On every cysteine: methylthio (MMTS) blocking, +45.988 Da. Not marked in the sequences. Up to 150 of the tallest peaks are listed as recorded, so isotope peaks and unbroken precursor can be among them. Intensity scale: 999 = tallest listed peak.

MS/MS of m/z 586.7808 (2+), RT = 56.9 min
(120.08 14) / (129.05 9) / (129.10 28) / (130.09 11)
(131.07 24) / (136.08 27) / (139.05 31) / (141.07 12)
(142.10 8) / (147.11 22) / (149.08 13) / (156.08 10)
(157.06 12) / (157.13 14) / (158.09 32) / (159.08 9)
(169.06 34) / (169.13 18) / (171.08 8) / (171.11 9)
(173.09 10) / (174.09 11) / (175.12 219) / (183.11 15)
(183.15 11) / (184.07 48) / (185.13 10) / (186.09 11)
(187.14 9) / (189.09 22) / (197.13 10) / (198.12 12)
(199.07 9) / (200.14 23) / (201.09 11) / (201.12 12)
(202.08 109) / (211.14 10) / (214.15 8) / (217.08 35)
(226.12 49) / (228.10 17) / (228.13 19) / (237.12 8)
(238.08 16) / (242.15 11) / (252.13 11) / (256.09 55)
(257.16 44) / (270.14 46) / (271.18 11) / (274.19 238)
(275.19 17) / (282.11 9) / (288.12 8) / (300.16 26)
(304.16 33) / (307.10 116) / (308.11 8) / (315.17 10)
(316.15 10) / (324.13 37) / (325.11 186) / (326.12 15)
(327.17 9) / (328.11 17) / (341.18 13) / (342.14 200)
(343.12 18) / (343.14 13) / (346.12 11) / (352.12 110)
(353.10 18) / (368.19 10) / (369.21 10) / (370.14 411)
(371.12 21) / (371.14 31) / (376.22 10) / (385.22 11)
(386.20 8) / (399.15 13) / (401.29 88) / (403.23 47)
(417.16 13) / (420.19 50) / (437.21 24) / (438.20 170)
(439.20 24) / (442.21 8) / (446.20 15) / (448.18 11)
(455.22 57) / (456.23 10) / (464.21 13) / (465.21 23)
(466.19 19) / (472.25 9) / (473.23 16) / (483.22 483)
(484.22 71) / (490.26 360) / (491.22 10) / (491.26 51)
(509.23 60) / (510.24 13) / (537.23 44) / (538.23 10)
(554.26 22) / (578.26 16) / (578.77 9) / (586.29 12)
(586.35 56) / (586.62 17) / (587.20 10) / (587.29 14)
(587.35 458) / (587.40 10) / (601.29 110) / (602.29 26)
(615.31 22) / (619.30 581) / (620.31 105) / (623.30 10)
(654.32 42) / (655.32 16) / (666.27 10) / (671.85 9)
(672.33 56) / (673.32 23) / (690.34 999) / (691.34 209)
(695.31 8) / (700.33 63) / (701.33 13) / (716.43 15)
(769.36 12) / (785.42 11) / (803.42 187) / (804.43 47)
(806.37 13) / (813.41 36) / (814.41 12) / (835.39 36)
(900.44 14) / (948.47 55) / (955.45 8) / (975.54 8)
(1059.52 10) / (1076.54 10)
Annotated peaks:
175.12: y1
274.19: y2
403.23: y3
490.26: y4
619.30: y5
690.34: y6
803.42: y7
169.06: b2
256.09: b3
370.14: b4
483.22: b5
554.26: b6
158.09: y1-NH3
257.16: y2-NH3
385.22: y3-H2O
386.20: y3-NH3
472.25: y4-H2O
473.23: y4-NH3
601.29: y5-H2O
672.33: y6-H2O
785.42: y7-H2O
900.44: y8-NH3
238.08: b3-H2O
352.12: b4-H2O
353.10: b4-NH3
465.21: b5-H2O
466.19: b5-NH3
537.23: b6-NH3
666.27: b7-NH3
141.07: a2
228.10: a3
342.14: a4
455.22: a5
578.26: parent-NH3^2+
157.13: internal LA-CO
173.09: internal AE-CO
174.09: internal SN-CO
184.07: internal SN-H2O
185.13: internal LA
189.09: internal ES-CO
199.07: internal ES-H2O
200.14: internal NL-CO
201.09: internal AE
202.08: internal SN
217.08: internal ES
228.13: internal NL
288.12: internal AES
315.17: internal SNL
316.15: internal SEV
328.11: internal ESE-H2O
346.12: internal ESE
417.16: internal AESE
275.19: y2 iso1
343.14: a4 iso1
456.23: a5 iso1
484.22: b5 iso1
491.26: y4 iso1
538.23: b6-NH3 iso1
578.77: parent-NH3^2+ iso1
602.29: y5-H2O iso1
620.31: y5 iso1
691.34: y6 iso1
804.43: y7 iso1
Sequences that fit:
- [-17.0265]-QGSNLAESEVR | firm
Matched intensity: 68%
Cleavages seen: 9 of 10
Measured neutral mass: 1171.547 Da

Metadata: The sample comes from Marchantia polymorpha. Enzyme: trypsin. The spectra come from Orbitrap Exploris 480, and fragmentation was by HCD.